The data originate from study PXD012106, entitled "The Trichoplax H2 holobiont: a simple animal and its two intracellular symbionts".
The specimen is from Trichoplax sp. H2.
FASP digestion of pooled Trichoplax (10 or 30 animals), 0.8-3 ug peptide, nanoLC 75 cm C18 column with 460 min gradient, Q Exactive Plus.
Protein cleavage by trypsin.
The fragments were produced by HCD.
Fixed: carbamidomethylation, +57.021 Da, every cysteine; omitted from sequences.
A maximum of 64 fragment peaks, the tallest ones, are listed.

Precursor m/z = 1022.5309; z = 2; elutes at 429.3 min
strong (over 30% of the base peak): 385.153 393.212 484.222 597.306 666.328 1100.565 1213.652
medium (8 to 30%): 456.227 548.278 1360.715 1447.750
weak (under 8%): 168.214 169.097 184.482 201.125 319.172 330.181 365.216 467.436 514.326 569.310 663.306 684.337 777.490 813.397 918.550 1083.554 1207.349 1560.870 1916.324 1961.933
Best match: [-17.0265]-QLCVISFLPNILDTGASGR
Reliability: 99%
Elemental formula: C90H146N24O28S
Monoisotopic mass: 2043.0459 Da
Mass error: +0.7 ppm
Intensity explained: 83%
Backbone bonds with an ion: 9 of 18
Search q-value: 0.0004
Source protein: protein disulfide-isomerase (TRIADDRAFT_50999, B3SA60)
Location: 286-304
Measured neutral mass: 2043.047 Da
Fragment matches: int IS = 201.125, y3 = 319.172, b3 = 385.153, a4 = 456.227, b4 = 484.222, y6 = 548.278, a5 = 569.310, b5 = 597.306, y7 = 663.306, b6-H2O = 666.328, b6 = 684.337, b7-H2O = 813.397, y11 = 1100.565, y12 = 1213.652, y13 = 1360.715, y14 = 1447.750